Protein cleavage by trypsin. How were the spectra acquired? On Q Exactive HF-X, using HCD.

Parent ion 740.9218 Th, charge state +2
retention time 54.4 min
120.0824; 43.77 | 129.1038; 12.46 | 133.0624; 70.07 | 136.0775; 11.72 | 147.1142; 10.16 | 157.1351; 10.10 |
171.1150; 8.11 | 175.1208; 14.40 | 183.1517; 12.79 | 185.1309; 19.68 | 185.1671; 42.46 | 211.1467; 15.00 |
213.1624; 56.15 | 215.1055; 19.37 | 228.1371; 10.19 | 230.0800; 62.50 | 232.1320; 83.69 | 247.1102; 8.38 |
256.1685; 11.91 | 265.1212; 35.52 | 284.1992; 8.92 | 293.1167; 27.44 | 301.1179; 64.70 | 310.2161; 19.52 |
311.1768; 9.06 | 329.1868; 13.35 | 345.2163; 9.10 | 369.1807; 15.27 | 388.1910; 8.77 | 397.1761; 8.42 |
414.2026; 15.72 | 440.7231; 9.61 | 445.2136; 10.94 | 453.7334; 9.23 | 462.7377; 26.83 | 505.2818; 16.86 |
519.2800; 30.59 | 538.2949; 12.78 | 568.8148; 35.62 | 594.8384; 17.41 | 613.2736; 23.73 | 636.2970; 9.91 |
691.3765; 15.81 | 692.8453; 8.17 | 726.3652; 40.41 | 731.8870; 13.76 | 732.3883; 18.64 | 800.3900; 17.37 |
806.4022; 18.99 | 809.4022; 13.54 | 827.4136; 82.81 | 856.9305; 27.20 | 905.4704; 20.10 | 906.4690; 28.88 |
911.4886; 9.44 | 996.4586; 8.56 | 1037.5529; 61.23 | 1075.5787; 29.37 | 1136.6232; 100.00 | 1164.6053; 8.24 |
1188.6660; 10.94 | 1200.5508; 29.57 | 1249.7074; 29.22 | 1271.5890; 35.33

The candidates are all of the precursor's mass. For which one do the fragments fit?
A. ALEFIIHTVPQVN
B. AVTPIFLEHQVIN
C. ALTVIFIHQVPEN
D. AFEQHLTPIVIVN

Selected: D, AFEQHLTPIVIVN. Compare the matched b and y ions: 4 for A, 5 for B, 2 for C and 12 for D.

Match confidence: firm, 99%
Explained peaks:
m/z 120.0824: imm(F)
m/z 133.0624: y1
m/z 183.1517: int PI-CO
m/z 185.1671: int IV-CO
m/z 211.1467: int PI
m/z 213.1624: int IV
m/z 215.1055: y2-NH3
m/z 232.1320: y2
m/z 310.2161: int PIV
m/z 345.2163: y3
m/z 453.7334: b8-H2O²⁺
m/z 462.7377: b8²⁺
m/z 519.2800: b9²⁺
m/z 568.8148: b10²⁺
m/z 613.2736: b5
m/z 726.3652: b6
m/z 809.4022: b7-H2O
m/z 827.4136: b7
m/z 1037.5529: b9
m/z 1136.6232: b10
m/z 1249.7074: b11